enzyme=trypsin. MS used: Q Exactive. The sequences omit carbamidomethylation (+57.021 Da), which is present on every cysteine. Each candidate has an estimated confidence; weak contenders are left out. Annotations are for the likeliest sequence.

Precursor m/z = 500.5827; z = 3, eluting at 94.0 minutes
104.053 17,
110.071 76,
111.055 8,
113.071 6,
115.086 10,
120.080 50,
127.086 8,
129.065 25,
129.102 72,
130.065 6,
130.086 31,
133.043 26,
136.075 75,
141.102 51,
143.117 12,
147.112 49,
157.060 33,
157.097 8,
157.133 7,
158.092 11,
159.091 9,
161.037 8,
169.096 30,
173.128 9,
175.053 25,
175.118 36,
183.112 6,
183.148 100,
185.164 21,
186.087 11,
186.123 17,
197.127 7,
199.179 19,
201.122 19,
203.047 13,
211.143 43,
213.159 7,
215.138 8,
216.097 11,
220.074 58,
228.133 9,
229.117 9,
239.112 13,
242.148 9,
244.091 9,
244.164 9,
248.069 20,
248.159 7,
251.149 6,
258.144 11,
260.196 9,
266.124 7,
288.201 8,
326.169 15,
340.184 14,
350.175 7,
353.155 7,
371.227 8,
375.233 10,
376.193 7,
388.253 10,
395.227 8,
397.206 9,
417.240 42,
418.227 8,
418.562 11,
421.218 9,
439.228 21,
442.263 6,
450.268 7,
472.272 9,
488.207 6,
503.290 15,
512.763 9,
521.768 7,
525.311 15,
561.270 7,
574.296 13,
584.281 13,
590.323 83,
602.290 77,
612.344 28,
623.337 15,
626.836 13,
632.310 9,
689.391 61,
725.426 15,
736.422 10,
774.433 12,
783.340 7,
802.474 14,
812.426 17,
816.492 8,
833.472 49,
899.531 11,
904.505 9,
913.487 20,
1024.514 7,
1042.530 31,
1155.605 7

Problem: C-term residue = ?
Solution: K (lysine).

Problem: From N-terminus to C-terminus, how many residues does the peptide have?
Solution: A total of 13 residues.

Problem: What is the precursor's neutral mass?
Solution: From (m/z − 1.00728) × 3 we get 1498.726 Da.

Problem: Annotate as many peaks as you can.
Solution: 110.07 imm. H, 129.10 y1-H2O, 220.07 a2, 147.11 y1, 1042.53 y9, 130.09 y1-NH3, 612.34 y5, 133.04 a1, 913.49 y8, 248.07 b2, 104.05 imm. M, 525.31 y4, 725.43 y6, 340.18 int. PIE, 626.84 y11^2+, 418.56 y11^3+ isotope, 388.25 y3, 260.20 y2, 512.76 y9-H2O^2+, 397.21 int. PIEG, 418.23 y11^3+, 371.23 y3-NH3, 353.16 int. SHQ, 1024.51 y9-H2O, 1155.61 y10, 521.77 y9^2+

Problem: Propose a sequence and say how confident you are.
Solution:
  CSPIEGMLSHQLK: 99%